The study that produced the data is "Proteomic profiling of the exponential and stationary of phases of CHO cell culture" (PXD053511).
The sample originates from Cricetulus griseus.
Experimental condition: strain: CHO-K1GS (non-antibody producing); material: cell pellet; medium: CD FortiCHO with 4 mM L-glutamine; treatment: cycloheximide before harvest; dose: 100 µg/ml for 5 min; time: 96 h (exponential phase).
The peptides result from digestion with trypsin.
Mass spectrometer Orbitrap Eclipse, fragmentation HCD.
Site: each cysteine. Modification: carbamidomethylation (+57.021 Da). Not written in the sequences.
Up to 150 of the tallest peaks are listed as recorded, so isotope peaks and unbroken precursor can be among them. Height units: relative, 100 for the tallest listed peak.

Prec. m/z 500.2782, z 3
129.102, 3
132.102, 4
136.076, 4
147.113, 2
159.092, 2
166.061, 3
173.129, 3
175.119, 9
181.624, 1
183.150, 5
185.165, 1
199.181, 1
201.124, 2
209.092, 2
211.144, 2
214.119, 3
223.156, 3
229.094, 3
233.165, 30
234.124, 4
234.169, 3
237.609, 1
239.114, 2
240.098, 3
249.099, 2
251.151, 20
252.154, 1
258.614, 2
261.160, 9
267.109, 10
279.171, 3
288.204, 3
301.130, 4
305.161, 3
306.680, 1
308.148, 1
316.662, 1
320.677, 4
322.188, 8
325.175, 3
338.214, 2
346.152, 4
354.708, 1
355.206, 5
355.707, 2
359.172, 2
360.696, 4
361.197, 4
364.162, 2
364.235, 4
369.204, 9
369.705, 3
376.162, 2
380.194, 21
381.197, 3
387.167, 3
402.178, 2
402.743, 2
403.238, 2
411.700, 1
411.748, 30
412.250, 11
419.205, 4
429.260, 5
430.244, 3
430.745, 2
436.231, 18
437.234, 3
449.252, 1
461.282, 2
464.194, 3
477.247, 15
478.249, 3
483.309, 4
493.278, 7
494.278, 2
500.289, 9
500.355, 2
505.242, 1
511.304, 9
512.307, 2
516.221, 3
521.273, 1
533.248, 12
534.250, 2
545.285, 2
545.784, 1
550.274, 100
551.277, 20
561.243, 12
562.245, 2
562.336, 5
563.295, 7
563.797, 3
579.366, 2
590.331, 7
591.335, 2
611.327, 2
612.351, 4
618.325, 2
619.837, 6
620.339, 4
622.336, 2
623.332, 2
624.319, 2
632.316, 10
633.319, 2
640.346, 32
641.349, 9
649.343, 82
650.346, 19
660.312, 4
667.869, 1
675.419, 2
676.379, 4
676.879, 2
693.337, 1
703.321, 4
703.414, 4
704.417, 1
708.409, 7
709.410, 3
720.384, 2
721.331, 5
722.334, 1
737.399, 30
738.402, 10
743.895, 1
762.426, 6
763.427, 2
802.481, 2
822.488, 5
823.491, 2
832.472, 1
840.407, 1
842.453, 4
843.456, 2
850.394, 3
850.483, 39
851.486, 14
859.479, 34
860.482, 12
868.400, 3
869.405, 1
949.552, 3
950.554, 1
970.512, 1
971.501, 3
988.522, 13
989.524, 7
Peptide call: FLLHEPIVNNFR (confidence 99%)
Molecular formula: C71H107N19O17
Monoisotopic mass: 1497.8092 Da
Intensity explained: 76%
Cleavages seen: 11 of 11
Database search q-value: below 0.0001
Stretches of unproven order: none
Fragment assignments:
mz,ion
175.119,y1
322.188,y2
436.231,y3
550.274,y4
649.343,y5
325.175,y5^2
762.426,y6
859.479,y7
430.244,y7^2
988.522,y8
563.295,y9^2
619.837,y10^2
676.379,y11^2
261.160,b2
511.304,b4
640.346,b5
320.677,b5^2
737.399,b6
369.204,b6^2
850.483,b7
949.552,b8
305.161,y2-17
419.205,y3-17
533.248,y4-17
632.316,y5-17
316.662,y5-17^2
842.453,y7-17
970.512,y8-18
971.501,y8-17
611.327,y10-17^2
667.869,y11-17^2
622.336,b5-18
832.472,b7-18
233.165,a2
483.309,a4
612.351,a5
709.410,a6
822.488,a7
183.150,int(PI-28)
211.144,int(PI)
214.119,int(VN)
223.156,int(LH-28)
229.094,int(NN)
239.114,int(HE-28)
249.099,int(HE-18)
251.151,int(LH)
267.109,int(HE)
346.152,int(HEP-18)
364.162,int(HEP)
364.235,int(LLH)
376.162,int(NNF)
380.194,int(LHE)
477.247,int(LHEP)
493.278,int(LLHE)
234.169,a2 iso1
252.154,int(LH) iso1
369.705,b6^2 iso1
381.197,int(LHE) iso1
430.745,y7^2 iso1
437.234,y3 iso1
478.249,int(LHEP) iso1
494.278,int(LLHE) iso1
512.307,b4 iso1
534.250,y4-17 iso1
551.277,y4 iso1
563.797,y9^2 iso1
620.339,y10^2 iso1
633.319,y5-17 iso1
641.349,b5 iso1
650.346,y5 iso1
676.879,y11^2 iso1
738.402,b6 iso1
763.427,y6 iso1
823.491,a7 iso1
843.456,y7-17 iso1
851.486,b7 iso1
860.482,y7 iso1
950.554,b8 iso1
989.524,y8 iso1